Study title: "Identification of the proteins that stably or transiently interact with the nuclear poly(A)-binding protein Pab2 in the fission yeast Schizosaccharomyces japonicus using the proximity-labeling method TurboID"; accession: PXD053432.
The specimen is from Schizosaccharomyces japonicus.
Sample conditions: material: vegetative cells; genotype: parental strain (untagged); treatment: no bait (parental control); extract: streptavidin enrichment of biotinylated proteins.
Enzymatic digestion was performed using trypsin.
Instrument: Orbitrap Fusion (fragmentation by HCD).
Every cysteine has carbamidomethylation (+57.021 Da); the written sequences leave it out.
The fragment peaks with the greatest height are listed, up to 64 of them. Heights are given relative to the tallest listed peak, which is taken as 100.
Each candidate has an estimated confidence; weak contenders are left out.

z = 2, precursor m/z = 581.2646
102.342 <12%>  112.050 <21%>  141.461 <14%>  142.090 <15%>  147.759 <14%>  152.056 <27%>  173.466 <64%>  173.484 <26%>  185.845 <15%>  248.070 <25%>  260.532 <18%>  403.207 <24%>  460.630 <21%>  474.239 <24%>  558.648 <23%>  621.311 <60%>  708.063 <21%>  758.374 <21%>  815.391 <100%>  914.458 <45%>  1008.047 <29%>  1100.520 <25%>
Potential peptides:
1. SCVGHFANNR - 0.99
Calculated monoisotopic mass: 1160.5145 Da; Matched intensity: 47%; Backbone bonds with an ion: 6 of 9; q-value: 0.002; Organism: Schizosaccharomyces japonicus; Neutral mass: 1160.515 Da
Fragment assignments:
102.342 <12%>[none]  112.050 <21%>[none]  141.461 <14%>[none]  142.090 <15%>[none]  147.759 <14%>[none]  152.056 <27%>[none]  173.466 <64%>[none]  173.484 <26%>[none]  185.845 <15%>[none]  248.070 <25%>[b2]  260.532 <18%>[none]  403.207 <24%>[y3]  460.630 <21%>[none]  474.239 <24%>[y4]  558.648 <23%>[none]  621.311 <60%>[y5]  708.063 <21%>[none]  758.374 <21%>[y6]  815.391 <100%>[y7]  914.458 <45%>[y8]  1008.047 <29%>[none]  1100.520 <25%>[none]